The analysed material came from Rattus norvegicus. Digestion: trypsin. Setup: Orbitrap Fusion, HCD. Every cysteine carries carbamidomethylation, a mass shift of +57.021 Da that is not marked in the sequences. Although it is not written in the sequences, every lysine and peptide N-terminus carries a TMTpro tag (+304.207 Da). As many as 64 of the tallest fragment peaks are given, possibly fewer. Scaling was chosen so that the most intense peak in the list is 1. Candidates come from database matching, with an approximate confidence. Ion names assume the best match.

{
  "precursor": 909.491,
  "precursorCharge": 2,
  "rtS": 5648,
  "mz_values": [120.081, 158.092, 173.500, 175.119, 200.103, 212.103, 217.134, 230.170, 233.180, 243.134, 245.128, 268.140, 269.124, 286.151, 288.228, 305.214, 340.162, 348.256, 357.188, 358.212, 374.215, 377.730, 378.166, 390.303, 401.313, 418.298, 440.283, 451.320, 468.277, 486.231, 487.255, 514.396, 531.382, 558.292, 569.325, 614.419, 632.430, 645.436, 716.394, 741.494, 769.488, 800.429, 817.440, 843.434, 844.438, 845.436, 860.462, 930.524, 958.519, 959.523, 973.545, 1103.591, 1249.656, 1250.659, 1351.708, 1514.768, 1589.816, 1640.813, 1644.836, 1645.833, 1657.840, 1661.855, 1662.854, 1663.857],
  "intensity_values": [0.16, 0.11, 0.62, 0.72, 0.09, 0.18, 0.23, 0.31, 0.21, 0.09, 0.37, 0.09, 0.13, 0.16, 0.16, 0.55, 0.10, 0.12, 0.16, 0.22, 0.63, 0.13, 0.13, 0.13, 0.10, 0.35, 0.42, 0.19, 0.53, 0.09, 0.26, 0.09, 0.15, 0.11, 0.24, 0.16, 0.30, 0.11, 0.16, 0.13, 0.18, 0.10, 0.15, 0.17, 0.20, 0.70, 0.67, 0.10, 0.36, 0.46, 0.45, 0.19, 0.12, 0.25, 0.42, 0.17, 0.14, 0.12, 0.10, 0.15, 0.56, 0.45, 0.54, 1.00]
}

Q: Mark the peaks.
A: y1 175.119, y3 374.215, y7 860.462, y8 973.545, y10 1249.656, b1 468.277, b2 569.325, b3 716.394, b4 845.436, b5 958.519, y1-NH3 158.092, y2-NH3 286.151, y3-NH3 357.188, y4-NH3 486.231, y7-NH3 843.434, a1 440.283, a4 817.440, a5 930.524, internal IPF 358.212, internal TFE 378.166, internal FEIP 487.255, internal PFLEA 558.292, imm. F 120.081, tag ion 305.214

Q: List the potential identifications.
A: YTFEIPFLEAQR (0.99)

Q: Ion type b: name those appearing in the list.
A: b1, b2, b3, b4 and b5.

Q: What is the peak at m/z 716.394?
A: m/z 716.394 represents b3, namely the first 3 residues (YTF), charge 1+.

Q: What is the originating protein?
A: Synaptotagmin-17 (Syt17, Q62807), residues 260 to 271.

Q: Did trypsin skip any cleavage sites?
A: Missed sites: 0.